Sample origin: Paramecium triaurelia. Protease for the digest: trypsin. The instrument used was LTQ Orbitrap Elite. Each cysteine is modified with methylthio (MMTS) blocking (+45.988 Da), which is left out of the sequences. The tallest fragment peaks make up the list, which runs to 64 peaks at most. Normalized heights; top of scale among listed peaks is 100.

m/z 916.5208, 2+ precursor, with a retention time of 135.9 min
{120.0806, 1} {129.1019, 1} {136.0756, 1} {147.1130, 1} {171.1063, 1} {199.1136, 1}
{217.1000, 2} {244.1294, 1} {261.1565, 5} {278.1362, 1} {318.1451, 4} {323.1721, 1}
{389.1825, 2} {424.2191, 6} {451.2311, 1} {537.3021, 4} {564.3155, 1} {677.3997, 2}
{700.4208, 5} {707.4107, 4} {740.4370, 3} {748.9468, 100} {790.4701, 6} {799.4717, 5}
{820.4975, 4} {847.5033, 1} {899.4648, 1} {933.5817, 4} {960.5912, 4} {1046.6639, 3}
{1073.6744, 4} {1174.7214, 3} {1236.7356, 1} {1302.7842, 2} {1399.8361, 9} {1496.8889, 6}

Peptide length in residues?
A total of 16 residues.

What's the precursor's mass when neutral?
Using (m/z − 1.00728) × 2, the mass is 1831.027 Da.

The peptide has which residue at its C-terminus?
Lysine (K).

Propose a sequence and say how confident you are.
- FSTPPQQLILGIIYNK (0.99)

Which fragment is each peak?
  120.0806 imm. F
  129.1019 y1-H2O
  136.0756 imm. Y
  147.1130 y1
  217.1000 b2-H2O
  244.1294 y2-NH3
  261.1565 y2
  318.1451 b3-H2O
  323.1721 internal PPQ
  424.2191 y3
  451.2311 internal PPQQ
  537.3021 y4
  564.3155 internal PPQQL
  677.3997 internal PPQQLI
  700.4208 y12²⁺
  707.4107 y6
  740.4370 y13-NH3²⁺
  748.9468 y13²⁺
  790.4701 y14-H2O²⁺
  799.4717 y14²⁺
  820.4975 y7
  899.4648 b8
  933.5817 y8
  1046.6639 y9
  1174.7214 y10
  1302.7842 y11
  1399.8361 y12
  1496.8889 y13

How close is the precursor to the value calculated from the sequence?
The theoretical m/z is 916.5195, which gives an error of +1.5 ppm.

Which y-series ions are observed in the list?
y1, y2, y3, y4, y6, y7, y8, y9, y10, y11, y12, y13 and y14.

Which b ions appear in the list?
b8.

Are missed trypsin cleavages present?
None present.